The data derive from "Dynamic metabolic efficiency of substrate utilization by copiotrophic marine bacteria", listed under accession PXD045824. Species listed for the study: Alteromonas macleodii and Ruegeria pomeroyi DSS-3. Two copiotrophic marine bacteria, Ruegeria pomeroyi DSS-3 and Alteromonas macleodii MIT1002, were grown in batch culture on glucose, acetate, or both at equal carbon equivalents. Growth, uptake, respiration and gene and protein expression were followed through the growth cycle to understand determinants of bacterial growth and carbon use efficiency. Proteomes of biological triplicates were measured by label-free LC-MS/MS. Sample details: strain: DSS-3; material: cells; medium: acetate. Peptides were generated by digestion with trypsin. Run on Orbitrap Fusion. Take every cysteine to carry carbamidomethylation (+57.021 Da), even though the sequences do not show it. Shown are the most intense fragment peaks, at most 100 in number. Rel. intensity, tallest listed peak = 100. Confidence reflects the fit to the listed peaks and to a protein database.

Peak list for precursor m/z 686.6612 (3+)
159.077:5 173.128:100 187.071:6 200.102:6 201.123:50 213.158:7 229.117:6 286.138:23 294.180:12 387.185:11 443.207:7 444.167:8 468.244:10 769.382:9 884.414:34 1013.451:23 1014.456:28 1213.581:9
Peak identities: 294.18 = y2 +FK, 769.38 = y6, 884.41 = y7 +D, 1013.45 = y8 +E, 1213.58 = y10 +TV, 201.12 = b2 +SI, 387.19 = b4 +AD, 468.24 = b5-H2O, 173.13 = a2, 159.08 = AD-CO internal, 187.07 = AD internal, 200.10 = AQ internal, 213.16 = VL internal, 229.12 = LD internal, 286.14 = ADV internal, 444.17 = EDAQ internal, 1014.46 = y8 M+1
Possible identities:
#1 SIADVLDMTVEDAQEFFK, strong
Modifications: none
Elemental formula: C91H140N20O32S
Precursor error: -2.2 ppm
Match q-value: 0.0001
Protein's organism: Ruegeria pomeroyi
Residues the ladder does not order: S1-I2, A3-D4, V5-M8, T9-V10, A13-F16, F17-K18